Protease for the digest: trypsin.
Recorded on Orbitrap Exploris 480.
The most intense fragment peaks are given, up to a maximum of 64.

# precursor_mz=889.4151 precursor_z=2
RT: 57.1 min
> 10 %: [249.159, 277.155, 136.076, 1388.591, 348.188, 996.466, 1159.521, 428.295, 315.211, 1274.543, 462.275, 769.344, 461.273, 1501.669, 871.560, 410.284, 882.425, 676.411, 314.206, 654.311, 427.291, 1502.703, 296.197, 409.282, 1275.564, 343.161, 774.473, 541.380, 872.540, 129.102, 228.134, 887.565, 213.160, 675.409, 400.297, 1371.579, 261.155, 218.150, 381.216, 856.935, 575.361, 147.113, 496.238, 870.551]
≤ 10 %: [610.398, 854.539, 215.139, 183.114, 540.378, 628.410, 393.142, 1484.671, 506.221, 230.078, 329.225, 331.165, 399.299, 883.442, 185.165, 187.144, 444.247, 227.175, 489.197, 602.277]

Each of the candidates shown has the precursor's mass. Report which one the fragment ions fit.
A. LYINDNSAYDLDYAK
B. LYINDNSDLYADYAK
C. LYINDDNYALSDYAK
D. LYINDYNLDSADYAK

Answer: D

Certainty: firm
Peaks accounted for: 249.159 -> a2 | 277.155 -> b2 | 136.076 -> Imm-Y | 1388.591 -> y12 | 996.466 -> y9 | 1159.521 -> y10 | 1274.543 -> y11 | 769.344 -> y7 | 1501.669 -> y13 | 882.425 -> y8 | 654.311 -> y6 | 343.161 -> int. IND | 129.102 -> y1-H2O | 228.134 -> int. IN | 1371.579 -> y12-NH3 | 218.150 -> y2 | 381.216 -> y3 | 147.113 -> y1 | 496.238 -> y4 | 393.142 -> int. NDY | 1484.671 -> y13-NH3 | 506.221 -> int. YIND | 230.078 -> int. ND | 602.277 -> b5-NH3